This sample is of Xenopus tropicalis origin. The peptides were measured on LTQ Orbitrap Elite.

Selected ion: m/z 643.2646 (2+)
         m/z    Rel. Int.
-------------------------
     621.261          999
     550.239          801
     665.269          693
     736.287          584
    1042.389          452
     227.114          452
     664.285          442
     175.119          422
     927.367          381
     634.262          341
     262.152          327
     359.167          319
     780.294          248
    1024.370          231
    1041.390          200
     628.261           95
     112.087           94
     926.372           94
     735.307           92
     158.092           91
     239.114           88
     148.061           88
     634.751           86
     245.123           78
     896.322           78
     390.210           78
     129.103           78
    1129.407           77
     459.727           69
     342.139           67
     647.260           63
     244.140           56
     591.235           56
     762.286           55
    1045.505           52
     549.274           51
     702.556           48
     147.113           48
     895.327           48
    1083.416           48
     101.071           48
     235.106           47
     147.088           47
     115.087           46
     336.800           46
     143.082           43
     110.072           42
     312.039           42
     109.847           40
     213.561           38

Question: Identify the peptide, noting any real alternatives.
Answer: RSN(deam)T(ph)EPQ(deam)ICR
Match probability: 98%

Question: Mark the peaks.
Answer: 112.087 -> immonium R-NH3, 158.092 -> y1-NH3, 175.119 -> y1, 227.114 -> b2-NH3, 244.140 -> b2, 342.139 -> b3-NH3, 359.167 -> b3, 634.262 -> prec-H2O(2+), 634.751 -> prec-NH3(2+), 895.327 -> b7, 927.367 -> y7, 1024.370 -> y8-H2O, 1042.389 -> y8, 1129.407 -> y9

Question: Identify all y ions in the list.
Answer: y1, y7, y8 and y9.

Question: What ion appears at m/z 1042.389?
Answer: What appears at m/z 1042.389 is y8, namely the last 8 residues (NTEPQICR), charge 1+.

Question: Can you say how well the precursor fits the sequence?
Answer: The expected m/z is 643.2658, making the error -1.8 ppm.